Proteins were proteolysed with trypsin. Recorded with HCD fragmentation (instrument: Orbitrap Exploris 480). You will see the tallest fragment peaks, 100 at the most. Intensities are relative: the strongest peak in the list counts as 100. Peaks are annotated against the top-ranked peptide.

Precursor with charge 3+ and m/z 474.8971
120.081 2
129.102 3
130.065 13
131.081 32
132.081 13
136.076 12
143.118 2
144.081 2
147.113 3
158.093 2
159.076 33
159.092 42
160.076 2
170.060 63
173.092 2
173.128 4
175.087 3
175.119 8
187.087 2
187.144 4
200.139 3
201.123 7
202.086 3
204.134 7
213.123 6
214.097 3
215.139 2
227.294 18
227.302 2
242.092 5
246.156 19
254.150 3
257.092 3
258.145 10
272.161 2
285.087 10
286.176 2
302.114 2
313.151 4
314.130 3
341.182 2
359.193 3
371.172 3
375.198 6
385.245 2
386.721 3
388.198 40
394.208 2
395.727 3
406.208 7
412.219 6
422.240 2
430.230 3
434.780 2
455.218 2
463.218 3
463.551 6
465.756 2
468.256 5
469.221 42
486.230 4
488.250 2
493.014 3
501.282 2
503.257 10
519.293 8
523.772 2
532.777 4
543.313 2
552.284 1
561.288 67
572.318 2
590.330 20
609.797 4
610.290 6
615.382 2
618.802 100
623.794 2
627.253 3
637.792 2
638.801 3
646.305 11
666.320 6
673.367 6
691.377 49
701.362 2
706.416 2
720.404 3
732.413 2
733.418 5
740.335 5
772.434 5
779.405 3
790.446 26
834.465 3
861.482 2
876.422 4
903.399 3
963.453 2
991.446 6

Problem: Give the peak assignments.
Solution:
y1 +R	175.119
y2 +A	246.156
y3 +E	375.198
y4 +Q	503.257
y5 +Y	666.320
y6 +L	779.405
y7++ +R	468.256
y8++ +E	532.777
y9++ +G	561.288
y10++ +D	618.802
b2 +WD	302.114
y1-NH3	158.093
y4-NH3	486.230
y8-H2O++	523.772
y9-H2O++	552.284
y10-H2O++	609.797
y10-NH3++	610.290
b5-NH3	627.253
b5-NH3++	314.130
b6-NH3	740.335
b7-NH3	903.399
p-NH3+++	469.221
imm. Y	136.076
imm. W	159.092

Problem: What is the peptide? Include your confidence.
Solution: WDGERLYQEAR
How sure: 0.99
Alternatives: n/a